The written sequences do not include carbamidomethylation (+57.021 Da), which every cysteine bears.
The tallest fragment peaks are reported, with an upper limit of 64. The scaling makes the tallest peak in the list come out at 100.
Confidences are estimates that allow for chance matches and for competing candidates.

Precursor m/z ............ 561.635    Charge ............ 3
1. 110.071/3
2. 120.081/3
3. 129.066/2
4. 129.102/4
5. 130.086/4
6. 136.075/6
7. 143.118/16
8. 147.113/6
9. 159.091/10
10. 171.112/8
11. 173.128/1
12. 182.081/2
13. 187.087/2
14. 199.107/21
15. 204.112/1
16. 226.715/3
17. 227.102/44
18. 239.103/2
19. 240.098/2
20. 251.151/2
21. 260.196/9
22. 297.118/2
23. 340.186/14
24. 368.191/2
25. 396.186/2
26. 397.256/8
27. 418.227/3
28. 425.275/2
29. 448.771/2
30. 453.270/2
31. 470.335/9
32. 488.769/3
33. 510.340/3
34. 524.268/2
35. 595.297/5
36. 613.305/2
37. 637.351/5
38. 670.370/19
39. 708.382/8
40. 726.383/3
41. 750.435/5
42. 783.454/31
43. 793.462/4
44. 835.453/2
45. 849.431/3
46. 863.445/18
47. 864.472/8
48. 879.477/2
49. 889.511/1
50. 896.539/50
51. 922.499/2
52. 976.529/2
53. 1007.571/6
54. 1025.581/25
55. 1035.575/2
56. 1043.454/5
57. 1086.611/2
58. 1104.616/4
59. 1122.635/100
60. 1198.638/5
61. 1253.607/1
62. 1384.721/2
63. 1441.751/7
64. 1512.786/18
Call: AVAGWYLEHADPLLK, 99%
Molecular formula: C80H119N19O21
Bonds covered: 10 of 14
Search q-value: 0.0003
From protein: Mitochondrial inner membrane m-AAA protease component AFG3L2 (AFG3L2, Q9Y4W6)
Residues: 579-593
Taxon: Homo sapiens
Precursor neutral mass: 1681.883 Da
Order taken from the database: A1-V2, H9-D11, P12-L13
Annotation: y(1) at 147.113, y(2) at 260.196, y(4) at 470.335, y(7) at 793.462, y(8) at 922.499, y(9) at 1035.575, y(10) at 1198.638, y(11) at 1384.721, y(12) at 1441.751, y(13) at 1512.786, b(2) at 171.112, y(1)-H2O at 129.102, y(1)-NH3 at 130.086, a(2) at 143.118, imm H at 110.071, imm Y at 136.075, imm W at 159.091

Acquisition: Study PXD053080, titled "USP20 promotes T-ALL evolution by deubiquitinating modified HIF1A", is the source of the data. Biological source: Homo sapiens. The proteins were cleaved with trypsin. MS instrument: Orbitrap Exploris 480. Note that fragments of known charge are reported as if singly charged.